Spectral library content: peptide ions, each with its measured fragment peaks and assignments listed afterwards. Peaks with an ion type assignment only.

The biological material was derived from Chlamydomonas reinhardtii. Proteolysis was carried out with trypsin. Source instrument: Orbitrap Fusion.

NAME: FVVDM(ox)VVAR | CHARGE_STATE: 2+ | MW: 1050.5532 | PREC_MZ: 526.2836
1. 120.081,4114 "Imm-F"
2. 219.149,10000 "a2"
3. 247.144,4146 "b2"
4. 345.224,1626 "y3"
5. 591.328,2162 "y5"
6. 642.355,4155 "y6-CH4SO"
7. 706.355,3252 "y6"
8. 741.425,4971 "y7-CH4SO"
9. 805.425,8784 "y7"
Confidence: 0.99

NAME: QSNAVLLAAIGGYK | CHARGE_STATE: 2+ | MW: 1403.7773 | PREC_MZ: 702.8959
1. 101.071,1428 "a1"
2. 129.102,789 "y1-H2O"
3. 130.086,201 "y1-NH3"
4. 136.075,922 "Imm-Y"
5. 147.112,963 "y1"
6. 186.086,331 "internal NA"
7. 188.102,1187 "a2"
8. 198.087,1270 "b2-H2O"
9. 199.071,361 "b2-NH3"
10. 202.081,287 "internal SN"
11. 216.098,1892 "b2"
12. 256.165,357 "internal LAA"
13. 273.118,948 "internal SNA"
14. 285.155,197 "internal NAV"
15. 310.175,806 "y2"
16. 312.130,687 "b3-H2O"
17. 313.113,4158 "b3-NH3"
18. 330.140,689 "b3"
19. 367.198,1057 "y3"
20. 369.249,624 "internal LLAA"
21. 383.167,1842 "b4-H2O"
22. 384.151,6191 "b4-NH3"
23. 397.282,254 "internal AVLL"
24. 401.176,1541 "b4"
25. 424.218,4583 "y4"
26. 482.235,1141 "b5-H2O"
27. 483.221,1768 "b5-NH3"
28. 500.243,279 "b5"
29. 537.301,2452 "y5"
30. 595.317,254 "b6-H2O"
31. 596.304,380 "b6-NH3"
32. 608.338,2756 "y6"
33. 679.375,4185 "y7"
34. 693.889,2751 "p-H2O++"
35. 708.401,278 "b7-H2O"
36. 779.436,666 "b8-H2O"
37. 792.457,5679 "y8"
38. 850.472,382 "b9-H2O"
39. 905.543,10000 "y9"
40. 1004.612,2839 "y10"
41. 1075.644,1475 "y11"
42. 1189.691,1436 "y12"
43. 1276.713,252 "y13"
Confidence: 0.99